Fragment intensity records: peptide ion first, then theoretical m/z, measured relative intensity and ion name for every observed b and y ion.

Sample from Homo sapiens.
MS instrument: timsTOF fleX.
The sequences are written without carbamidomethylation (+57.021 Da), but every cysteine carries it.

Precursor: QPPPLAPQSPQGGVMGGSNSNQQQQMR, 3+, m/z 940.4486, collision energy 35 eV
604.345 (43%) b6
639.286 (100%) y11++
690.335 (62%) y5
916.489 (25%) b9
1019.469 (37%) y8
1277.565 (28%) y11
1334.587 (43%) y12

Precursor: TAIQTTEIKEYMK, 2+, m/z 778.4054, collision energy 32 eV
441.217 (56%) y3
570.259 (55%) y4
698.354 (100%) y5
940.481 (96%) y7
1041.529 (62%) y8
1142.576 (36%) y9
1270.635 (96%) y10

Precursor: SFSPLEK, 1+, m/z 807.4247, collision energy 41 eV
276.155 (100%) y2
389.239 (23%) y3
419.193 (44%) b4
486.292 (97%) y4
573.324 (50%) y5
661.319 (56%) b6
720.393 (28%) y6

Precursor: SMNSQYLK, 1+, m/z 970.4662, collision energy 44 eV
423.260 (100%) y3
548.213 (82%) b5
551.319 (60%) y4
638.351 (68%) y5
711.277 (69%) b6
752.394 (71%) y6
824.361 (85%) b7

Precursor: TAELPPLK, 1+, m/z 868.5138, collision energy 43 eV
302.135 (9%) b3
357.250 (100%) y3
454.302 (66%) y4
567.386 (71%) y5
722.408 (53%) b7

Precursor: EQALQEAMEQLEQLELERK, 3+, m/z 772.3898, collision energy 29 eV
674.383 (19%) y5
699.331 (93%) b6
773.401 (100%) y12++
787.467 (30%) y6
808.919 (62%) y13++
873.441 (64%) y14++
915.526 (75%) y7
937.470 (69%) y15++
994.012 (56%) y16++
1029.530 (53%) y17++
1044.568 (29%) y8

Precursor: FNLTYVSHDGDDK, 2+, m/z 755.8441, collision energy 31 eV
262.119 (42%) b2
476.250 (100%) b4
549.215 (66%) y5
639.314 (54%) b5
686.274 (53%) y6
738.382 (35%) b6
773.306 (72%) y7
872.374 (84%) y8
1035.438 (52%) y9
1134.521 (10%) b10
1136.485 (49%) y10
1249.570 (35%) y11

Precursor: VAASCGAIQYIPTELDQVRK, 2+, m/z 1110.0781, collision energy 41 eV
617.271 (76%) b7
645.368 (34%) y5
730.355 (100%) b8
858.414 (13%) b9
1085.595 (24%) y9
1361.742 (12%) y11
1602.885 (100%) y13

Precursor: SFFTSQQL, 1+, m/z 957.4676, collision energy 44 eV
235.108 (100%) b2
388.219 (79%) y3
475.251 (19%) y4
483.224 (64%) b4
570.256 (73%) b5
576.299 (53%) y5
698.314 (50%) b6
723.367 (57%) y6
826.373 (51%) b7

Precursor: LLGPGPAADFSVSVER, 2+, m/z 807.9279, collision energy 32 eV
304.162 (94%) y2
438.271 (63%) b5
490.262 (48%) y4
676.362 (52%) y6
823.431 (72%) y7
938.458 (100%) y8
1009.495 (25%) y9
1177.585 (28%) y11
1388.680 (29%) y14

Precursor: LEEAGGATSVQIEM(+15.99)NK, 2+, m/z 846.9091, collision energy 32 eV
628.294 (100%) b7
964.477 (47%) y8
1065.525 (57%) y9
1156.584 (51%) b12
1321.642 (9%) y13

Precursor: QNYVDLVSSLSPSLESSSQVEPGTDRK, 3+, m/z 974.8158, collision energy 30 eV
406.172 (70%) b3
505.241 (100%) b4
620.267 (49%) b5
673.363 (67%) y6
832.420 (43%) b7
858.924 (58%) y16++
902.440 (28%) y17++
958.982 (50%) y18++
1002.498 (52%) y19++
1046.014 (39%) y20++
1095.548 (47%) y21++
1119.568 (39%) b10
1152.090 (38%) y22++
1206.600 (37%) b11
1209.603 (54%) y23++
1259.138 (16%) y24++

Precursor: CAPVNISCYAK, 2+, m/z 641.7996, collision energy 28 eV
232.075 (50%) b2
428.196 (70%) b4
655.323 (79%) b6
741.360 (28%) y6
742.355 (68%) b7
855.403 (49%) y7
1051.524 (100%) y9

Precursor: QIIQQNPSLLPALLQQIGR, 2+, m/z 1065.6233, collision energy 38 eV
232.140 (43%) y2
355.234 (100%) b3
601.342 (9%) y5
611.351 (53%) b5
714.426 (51%) y6
725.394 (65%) b6
995.600 (83%) y9
1022.563 (39%) b9
1108.684 (45%) y10
1135.647 (62%) b10